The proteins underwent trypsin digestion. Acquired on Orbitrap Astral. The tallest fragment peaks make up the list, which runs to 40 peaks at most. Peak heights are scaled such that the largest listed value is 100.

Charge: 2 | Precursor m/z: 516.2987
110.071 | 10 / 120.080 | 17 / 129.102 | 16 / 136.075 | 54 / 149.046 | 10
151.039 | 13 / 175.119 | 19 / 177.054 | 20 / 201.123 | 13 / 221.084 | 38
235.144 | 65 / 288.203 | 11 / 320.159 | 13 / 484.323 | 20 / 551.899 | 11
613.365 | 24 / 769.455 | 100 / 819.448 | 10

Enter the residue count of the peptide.
A total of 9 residues.

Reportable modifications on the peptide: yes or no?
The answer is no.

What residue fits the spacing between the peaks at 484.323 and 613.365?
Between the peaks lies a gap of 129.042, matching glutamate (E), for which the residue mass is 129.043.

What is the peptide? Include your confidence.
YVGVEVPLR
Reliability: 99%

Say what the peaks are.
136.075 → immonium Y
175.119 → y1
235.144 → a2
288.203 → y2
320.159 → b3
484.323 → y4
613.365 → y5
769.455 → y7